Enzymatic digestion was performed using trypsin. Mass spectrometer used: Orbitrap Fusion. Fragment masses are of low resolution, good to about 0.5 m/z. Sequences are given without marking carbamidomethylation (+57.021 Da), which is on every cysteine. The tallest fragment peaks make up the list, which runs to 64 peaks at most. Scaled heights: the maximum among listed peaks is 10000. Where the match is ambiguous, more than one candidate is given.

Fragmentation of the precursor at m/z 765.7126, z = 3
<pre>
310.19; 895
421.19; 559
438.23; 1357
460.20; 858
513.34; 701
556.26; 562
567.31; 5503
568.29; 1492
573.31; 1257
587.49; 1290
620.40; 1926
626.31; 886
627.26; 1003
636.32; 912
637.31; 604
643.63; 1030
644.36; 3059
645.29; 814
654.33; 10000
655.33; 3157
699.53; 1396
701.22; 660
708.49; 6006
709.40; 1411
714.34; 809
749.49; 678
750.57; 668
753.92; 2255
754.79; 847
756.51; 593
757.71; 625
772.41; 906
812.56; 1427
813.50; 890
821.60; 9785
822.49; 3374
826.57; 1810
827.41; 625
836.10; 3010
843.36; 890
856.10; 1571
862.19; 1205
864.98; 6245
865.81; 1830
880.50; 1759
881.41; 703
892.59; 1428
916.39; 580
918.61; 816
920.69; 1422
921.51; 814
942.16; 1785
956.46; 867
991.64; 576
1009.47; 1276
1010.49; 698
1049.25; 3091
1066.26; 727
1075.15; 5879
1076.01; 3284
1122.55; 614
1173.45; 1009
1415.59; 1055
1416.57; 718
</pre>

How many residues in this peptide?
Peptide length = 20 residues.

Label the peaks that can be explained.
310.19 y2 | 421.19 y3-NH3 | 438.23 y3 | 460.20 b4 | 556.26 b5-NH3 | 567.31 y4 | 568.29 y4 M+1 | 573.31 b5 | 587.49 b11²⁺ | 626.31 y10²⁺ or b6-H2O | 627.26 b6-NH3 | 636.32 y5-H2O | 643.63 b12²⁺ | 644.36 b6 | 645.29 b6 M+1 | 654.33 y5 | 655.33 y5 M+1 | 699.53 b13-H2O²⁺ | 701.22 b7 | 708.49 b13²⁺ | 749.49 y6-H2O | 812.56 b15-H2O²⁺ | 821.60 b15²⁺ | 826.57 y14²⁺ | 856.10 b16-H2O²⁺ | 862.19 y15²⁺ | 864.98 b16²⁺ | 880.50 y7 | 881.41 y7 M+1 | 916.39 b9 | 918.61 y16²⁺ | 920.69 b17-H2O²⁺ | 991.64 y8-H2O | 1009.47 y8 | 1010.49 y8 M+1 | 1066.26 b19-H2O²⁺ | 1075.15 b19²⁺ | 1122.55 y9 | 1173.45 b11 | 1415.59 b13 | 1416.57 b13 M+1

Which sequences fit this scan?
QMAELAGSQQELELLSEQYK (99%)

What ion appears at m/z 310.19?
m/z: 310.19 | Ion: y2 | Description: the last 2 residues (YK), charge 1+

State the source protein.
V-type ATP synthase subunit I (PTZ04_08250, A0ABT5UMZ5), residues 235 to 254; it is shared, with other genes numbering 2.

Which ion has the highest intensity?
The peak at m/z 654.33 belongs to y5, i.e. the last 5 residues (SEQYK), charge 1+.

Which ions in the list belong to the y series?
y2, y3, y4, y5, y7, y8, y9, y14, y15 and y16.